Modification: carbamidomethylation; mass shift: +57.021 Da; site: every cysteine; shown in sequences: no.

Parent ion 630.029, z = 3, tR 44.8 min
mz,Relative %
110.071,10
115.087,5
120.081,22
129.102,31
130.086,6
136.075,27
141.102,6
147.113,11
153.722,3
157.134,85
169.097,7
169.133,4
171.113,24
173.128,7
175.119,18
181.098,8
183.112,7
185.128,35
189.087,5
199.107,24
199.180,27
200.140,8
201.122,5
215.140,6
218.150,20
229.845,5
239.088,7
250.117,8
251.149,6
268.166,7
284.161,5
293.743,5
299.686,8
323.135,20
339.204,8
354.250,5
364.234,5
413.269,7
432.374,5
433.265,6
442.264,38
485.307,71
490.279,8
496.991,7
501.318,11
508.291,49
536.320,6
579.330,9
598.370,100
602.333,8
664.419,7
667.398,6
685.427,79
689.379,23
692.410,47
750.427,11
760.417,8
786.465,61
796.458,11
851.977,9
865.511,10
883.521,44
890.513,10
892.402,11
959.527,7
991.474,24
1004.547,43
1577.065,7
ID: ALGSLHLPTNPTSLPAVAK picked at isotope +1
Match confidence: fairly high, 90%
Molecular formula: C85H143N23O25
Backbone bonds with an ion: 12 of 18
Neutral mass: 1887.065 Da (M+1 peak)
Stretches of unproven order: A1-L2, G3-L5, P8-T9, S13-L14, A16-V17
Assignments: {"immonium H": 110.071, "y1-H2O": 129.102, "y1-NH3": 130.086, "int. PA-CO": 141.102, "y1": 147.113, "a2": 157.134, "int. PA": 169.097, "int. LG": 171.113, "int. PT-H2O": 181.098, "b2": 185.128, "int. TS": 189.087, "int. PT": 199.107, "y2-H2O": 200.140, "y2-NH3": 201.122, "y2": 218.150, "int. LH": 251.149, "int. PAV": 268.166, "int. PAVA": 339.204, "int. LHL": 364.234, "y9-H2O^2": 433.265, "b5": 442.264, "y5": 485.307, "y10-H2O^2": 490.279, "b6": 579.330, "a7": 664.419, "y7": 685.427, "b7": 692.410, "b15^2": 750.427, "y8": 786.465, "y17^2": 851.977, "y9-H2O": 865.511, "y9": 883.521, "b9": 890.513, "b10": 1004.547}

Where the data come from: The sample was prepared from Homo sapiens. Peptides were produced with trypsin as the protease. Peptide fragmentation: HCD.